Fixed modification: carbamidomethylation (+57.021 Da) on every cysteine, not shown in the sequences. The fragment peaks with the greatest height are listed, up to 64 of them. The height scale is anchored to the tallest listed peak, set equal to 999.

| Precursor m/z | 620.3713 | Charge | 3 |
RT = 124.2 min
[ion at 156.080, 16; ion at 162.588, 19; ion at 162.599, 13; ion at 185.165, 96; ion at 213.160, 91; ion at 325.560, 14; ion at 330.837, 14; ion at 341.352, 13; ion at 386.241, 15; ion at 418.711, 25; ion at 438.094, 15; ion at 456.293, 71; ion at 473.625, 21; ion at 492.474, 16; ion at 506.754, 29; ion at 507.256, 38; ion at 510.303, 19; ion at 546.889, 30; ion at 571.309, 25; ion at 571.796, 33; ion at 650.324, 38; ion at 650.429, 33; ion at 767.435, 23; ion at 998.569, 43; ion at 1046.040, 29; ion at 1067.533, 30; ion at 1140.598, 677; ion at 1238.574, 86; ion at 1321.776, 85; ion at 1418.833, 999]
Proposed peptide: VLLDPPLIALDKDAPLR [0.90]
Mods: none | Chemical formula: C86H147N21O24 | Monoisotopic mass: 1858.0928 Da | Error: -0.4 ppm | Backbone bonds with an ion: 6 of 16 | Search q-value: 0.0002
Labelled peaks: 185.165 [a2], 213.160 [b2], 456.293 [y4], 767.435 [y14 2+], 998.569 [y9], 1321.776 [y12], 1418.833 [y13]

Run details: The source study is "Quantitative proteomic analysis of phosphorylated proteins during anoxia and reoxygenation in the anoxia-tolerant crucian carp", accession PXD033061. Taxonomy: Carassius carassius. Sample conditions: material: brain; extract: phosphopeptides (TiO2 enrichment). Protease: trypsin. Recorded on Q Exactive.